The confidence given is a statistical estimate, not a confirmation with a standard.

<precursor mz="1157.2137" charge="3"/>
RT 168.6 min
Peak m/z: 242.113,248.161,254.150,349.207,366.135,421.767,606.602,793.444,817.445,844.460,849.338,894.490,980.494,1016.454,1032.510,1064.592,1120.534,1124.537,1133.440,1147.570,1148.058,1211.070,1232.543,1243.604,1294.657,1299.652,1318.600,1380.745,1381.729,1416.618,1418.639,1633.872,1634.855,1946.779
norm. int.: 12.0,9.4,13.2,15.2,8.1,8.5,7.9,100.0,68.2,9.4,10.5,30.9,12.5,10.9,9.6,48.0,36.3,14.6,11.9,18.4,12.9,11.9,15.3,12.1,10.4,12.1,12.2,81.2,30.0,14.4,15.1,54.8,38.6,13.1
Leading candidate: FDFQGTC[Carbamidomethyl]NYVLATTGC[Carbamidomethyl]PGVSTQGLTPFTVTTK with an M+1 precursor (prob. 70%) / FDFQGTC[Carbamidomethyl]N[Deamidated]YVLATTGC[Carbamidomethyl]PGVSTQGLTPFTVTTK (prob. 10%) / FDFQ[Deamidated]GTC[Carbamidomethyl]NYVLATTGC[Carbamidomethyl]PGVSTQGLTPFTVTTK (prob. 5%)
Protein match: IgGFc-binding protein (FCGBP, Q9Y6R7)
Taxon: Homo sapiens
Peak annotations, assuming the first: y2 = 248.161; internal PGV = 254.150; y3 = 349.207; y7 = 793.444; y16++ = 817.445; y8 = 894.490; y10 = 1064.592; b9 = 1133.440; y13 = 1380.745; b12 = 1416.618; y16 = 1633.872

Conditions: The specimen is from Homo sapiens. Conditions of this sample: material: colon mucosal biopsy (sigmoid colon); clinical group: healthy; treatment: formalin-fixed paraffin-embedded; time: 30 min at room temperature before stabilization; method: label-free nanoLC-MS/MS, Q Exactive Plus, positive HCD. The enzyme used for digestion was trypsin. Note that fragmentation was by HCD.